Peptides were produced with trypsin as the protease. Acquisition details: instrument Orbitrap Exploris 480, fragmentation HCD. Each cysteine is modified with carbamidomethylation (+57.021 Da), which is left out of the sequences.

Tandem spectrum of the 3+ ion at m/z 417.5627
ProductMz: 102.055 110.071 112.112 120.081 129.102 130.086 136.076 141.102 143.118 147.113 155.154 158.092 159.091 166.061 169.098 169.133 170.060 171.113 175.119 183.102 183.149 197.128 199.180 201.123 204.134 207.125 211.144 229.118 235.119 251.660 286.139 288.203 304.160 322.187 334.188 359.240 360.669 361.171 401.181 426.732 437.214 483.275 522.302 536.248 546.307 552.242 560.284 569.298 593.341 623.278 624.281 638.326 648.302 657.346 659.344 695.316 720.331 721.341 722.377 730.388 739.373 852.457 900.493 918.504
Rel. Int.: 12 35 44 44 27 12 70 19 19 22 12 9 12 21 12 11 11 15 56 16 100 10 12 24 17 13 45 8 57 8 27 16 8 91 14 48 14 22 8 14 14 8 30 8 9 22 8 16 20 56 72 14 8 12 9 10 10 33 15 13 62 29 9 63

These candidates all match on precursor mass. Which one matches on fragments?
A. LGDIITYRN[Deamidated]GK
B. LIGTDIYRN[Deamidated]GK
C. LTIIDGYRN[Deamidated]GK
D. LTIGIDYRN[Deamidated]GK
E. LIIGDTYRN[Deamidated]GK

Answer: A (LGDIITYRN[Deamidated]GK). The counts of b and y ions that match are 10 for A, 4 for B, 4 for C, 4 for D and 5 for E.

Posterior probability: 98%
Marked peaks: 129.10 y1-H2O, 130.09 y1-NH3, 136.08 imm Y, 143.12 a2, 147.11 y1, 171.11 b2, 204.13 y2, 286.14 b3, 426.73 y7++, 483.28 y8++, 536.25 int TYRN[Deamidated], 569.30 y10++, 638.33 y5, 739.37 y6, 852.46 y7